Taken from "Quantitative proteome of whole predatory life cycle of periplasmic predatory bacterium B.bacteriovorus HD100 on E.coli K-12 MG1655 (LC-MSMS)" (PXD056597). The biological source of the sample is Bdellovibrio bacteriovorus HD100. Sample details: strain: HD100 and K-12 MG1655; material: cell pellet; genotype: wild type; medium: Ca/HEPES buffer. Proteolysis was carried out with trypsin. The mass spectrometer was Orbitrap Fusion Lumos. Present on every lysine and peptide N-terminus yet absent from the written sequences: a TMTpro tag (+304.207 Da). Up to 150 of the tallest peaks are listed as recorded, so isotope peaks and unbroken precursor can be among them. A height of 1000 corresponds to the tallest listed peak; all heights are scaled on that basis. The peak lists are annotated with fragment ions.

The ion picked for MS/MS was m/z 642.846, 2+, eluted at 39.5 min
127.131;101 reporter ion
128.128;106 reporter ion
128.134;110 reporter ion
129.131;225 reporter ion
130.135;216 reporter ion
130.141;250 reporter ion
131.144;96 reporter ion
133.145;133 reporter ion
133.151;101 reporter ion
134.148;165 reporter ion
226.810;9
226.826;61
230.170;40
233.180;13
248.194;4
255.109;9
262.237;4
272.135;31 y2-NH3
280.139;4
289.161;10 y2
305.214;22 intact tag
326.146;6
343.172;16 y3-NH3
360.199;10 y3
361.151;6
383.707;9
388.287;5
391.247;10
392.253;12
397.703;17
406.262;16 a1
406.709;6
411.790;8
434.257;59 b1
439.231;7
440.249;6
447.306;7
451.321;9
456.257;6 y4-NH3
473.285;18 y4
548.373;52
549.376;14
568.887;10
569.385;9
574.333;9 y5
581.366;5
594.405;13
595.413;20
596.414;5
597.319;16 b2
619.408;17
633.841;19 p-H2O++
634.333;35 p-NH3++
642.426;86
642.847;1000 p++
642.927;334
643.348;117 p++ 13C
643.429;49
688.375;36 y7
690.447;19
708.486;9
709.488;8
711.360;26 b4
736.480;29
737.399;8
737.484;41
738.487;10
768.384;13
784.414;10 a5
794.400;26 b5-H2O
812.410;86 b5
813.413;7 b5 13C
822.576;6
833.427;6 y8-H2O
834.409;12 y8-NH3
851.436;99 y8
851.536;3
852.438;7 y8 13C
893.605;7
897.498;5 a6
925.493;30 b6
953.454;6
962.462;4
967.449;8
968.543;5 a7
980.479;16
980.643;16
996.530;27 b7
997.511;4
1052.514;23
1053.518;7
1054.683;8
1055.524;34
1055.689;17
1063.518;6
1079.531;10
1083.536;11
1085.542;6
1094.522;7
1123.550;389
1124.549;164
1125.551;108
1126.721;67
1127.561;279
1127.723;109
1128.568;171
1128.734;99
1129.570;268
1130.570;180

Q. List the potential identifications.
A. EYGGTLANR
Posterior probability: 99%

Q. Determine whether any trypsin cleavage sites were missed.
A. No, none.

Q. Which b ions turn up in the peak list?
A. b1, b2, b4, b5, b6 and b7.

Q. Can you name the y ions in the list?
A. y2, y3, y4, y5, y7 and y8.

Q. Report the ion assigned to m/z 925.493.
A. m/z 925.493 is labelled b6, which refers to the first 6 residues (EYGGTL), charge 1+.